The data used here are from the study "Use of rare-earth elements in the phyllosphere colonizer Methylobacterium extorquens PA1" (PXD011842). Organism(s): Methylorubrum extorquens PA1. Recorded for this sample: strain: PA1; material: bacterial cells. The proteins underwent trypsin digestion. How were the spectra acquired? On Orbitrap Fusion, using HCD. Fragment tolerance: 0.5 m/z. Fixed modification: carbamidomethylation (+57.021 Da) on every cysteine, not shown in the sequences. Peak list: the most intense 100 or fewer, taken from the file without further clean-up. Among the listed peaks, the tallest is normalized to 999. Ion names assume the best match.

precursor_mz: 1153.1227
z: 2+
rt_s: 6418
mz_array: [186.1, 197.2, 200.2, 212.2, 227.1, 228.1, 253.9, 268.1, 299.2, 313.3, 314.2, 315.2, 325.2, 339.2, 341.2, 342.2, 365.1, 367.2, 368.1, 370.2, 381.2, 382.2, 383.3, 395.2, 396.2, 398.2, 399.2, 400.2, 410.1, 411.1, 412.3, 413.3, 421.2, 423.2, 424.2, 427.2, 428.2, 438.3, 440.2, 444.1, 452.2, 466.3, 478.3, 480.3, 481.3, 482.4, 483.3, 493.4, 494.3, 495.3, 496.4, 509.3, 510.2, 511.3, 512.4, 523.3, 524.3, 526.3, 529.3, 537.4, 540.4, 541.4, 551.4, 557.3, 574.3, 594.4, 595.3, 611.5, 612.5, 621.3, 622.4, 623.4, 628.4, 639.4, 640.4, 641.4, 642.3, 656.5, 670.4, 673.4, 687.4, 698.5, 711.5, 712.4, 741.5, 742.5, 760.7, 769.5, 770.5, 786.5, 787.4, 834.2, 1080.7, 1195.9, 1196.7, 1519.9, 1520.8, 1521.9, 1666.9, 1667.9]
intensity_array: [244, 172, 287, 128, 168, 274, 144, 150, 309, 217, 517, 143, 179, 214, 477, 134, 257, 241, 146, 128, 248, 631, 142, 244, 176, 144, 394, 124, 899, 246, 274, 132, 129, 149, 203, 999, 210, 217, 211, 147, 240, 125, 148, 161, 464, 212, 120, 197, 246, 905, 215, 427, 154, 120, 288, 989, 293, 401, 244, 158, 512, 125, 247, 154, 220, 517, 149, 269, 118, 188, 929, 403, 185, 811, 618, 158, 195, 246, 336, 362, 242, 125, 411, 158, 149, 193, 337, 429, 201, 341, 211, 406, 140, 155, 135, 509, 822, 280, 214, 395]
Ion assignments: 493.4 is y4, 640.4 is y5, 711.5 is y6, 1080.7 is y10, 1519.9 is y14, 760.7 is y14^2, 1666.9 is y15, 834.2 is y15^2, 314.2 is b4, 427.2 is b5, 540.4 is b6, 639.4 is b7, 786.5 is b8, 523.3 is b6-NH3, 769.5 is b8-NH3, 512.4 is a6, 611.5 is a7, 200.2 is b3 or y2-H2O, 622.4 is y5-H2O or b7-NH3, 428.2 is b5 isotope, 524.3 is b6-NH3 isotope, 541.4 is b6 isotope, 641.4 is y5 isotope, 712.4 is y6 isotope, 770.5 is b8-NH3 isotope, 787.4 is b8 isotope
Match: GAANILVFPNLDAANIAFQFAK (99%)
Modified residues: none
Chemical formula: C108H165N27O29
Theoretical neutral mass: 2304.2267 Da
Precursor error: +1.8 ppm
Bond coverage: 9 of 21
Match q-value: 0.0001
Observed mass: 2304.231 Da
Order taken from the database: G1-N4, P9-D12, A13-I16, Q19-K22